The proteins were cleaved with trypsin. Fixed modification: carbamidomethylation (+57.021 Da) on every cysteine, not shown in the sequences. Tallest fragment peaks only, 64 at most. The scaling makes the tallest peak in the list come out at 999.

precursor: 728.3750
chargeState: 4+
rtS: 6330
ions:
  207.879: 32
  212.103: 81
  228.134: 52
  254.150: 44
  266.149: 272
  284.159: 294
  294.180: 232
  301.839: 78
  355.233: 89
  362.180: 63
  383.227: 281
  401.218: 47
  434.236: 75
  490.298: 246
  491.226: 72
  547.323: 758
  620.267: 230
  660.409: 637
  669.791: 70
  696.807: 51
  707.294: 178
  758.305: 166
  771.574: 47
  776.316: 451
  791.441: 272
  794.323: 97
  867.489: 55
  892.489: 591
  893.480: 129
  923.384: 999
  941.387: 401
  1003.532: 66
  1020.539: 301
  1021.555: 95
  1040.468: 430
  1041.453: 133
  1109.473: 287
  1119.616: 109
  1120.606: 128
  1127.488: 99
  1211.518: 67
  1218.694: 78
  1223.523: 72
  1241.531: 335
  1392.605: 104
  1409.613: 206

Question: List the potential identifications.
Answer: [Gln->pyro-Glu]-QLHEESSFVSNPAPSVVVQTMLGPVFK
Confidence in the match: 99%
Other possibilities: nothing close

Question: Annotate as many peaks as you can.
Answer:
923.384 → b8-H2O
547.323 → y5
660.409 → y6
892.489 → y8
776.316 → b7-H2O
1040.468 → b9
941.387 → b8
1241.531 → b11
1020.539 → y9
284.159 → internal PSV
1109.473 → b10-H2O
383.227 → internal PSVV
266.149 → internal PAP
791.441 → y7
490.298 → y4
294.180 → y2
620.267 → b5
1409.613 → b13
707.294 → b6
1119.616 → y10
1392.605 → b13-NH3
1127.488 → b10
794.323 → b7
212.103 → internal NP
1218.694 → y11
491.226 → b4
1223.523 → b11-H2O
669.791 → b12 2+
1003.532 → y9-NH3
362.180 → b3
228.134 → internal VQ
696.807 → b13-NH3 2+
401.218 → internal GPVF
254.150 → internal GPV

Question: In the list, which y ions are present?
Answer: y2, y4, y5, y6, y7, y8, y9, y10 and y11.

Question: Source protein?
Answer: Translation elongation factor IF5A C-terminal domain-containing protein (SMACR_01601, A0A8S8ZZ67), residues 78 to 104.

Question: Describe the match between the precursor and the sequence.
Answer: Calculated m/z 728.3731 implies an error of +2.6 ppm.

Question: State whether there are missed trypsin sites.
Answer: None were missed.